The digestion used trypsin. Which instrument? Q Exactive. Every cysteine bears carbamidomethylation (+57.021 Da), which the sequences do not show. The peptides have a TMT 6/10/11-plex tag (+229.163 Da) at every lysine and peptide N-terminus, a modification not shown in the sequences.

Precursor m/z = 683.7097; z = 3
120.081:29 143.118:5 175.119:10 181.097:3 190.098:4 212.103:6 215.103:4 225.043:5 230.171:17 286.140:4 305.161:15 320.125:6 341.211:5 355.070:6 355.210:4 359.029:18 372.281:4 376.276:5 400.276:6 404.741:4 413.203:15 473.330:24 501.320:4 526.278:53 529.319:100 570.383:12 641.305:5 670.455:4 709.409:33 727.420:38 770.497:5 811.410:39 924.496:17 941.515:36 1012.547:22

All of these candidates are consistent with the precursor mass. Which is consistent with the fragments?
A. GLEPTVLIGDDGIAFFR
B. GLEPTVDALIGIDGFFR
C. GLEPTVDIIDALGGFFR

B: GLEPTVDALIGIDGFFR. The b and y ions that match come to 4 for A, 10 for B and 6 for C.

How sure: secure, 99%
Peaks accounted for:
immonium F: 120.081
y1: 175.119
int VD: 215.103
cleaved tag: 230.171
int VDA: 286.140
y2-NH3: 305.161
int DGF: 320.125
a2: 372.281
b2: 400.276
int PTVD: 413.203
a3: 501.320
y4: 526.278
b3: 529.319
y5: 641.305
b5-H2O: 709.409
b5: 727.420
y7: 811.410
y8: 924.496
b7: 941.515
b8: 1012.547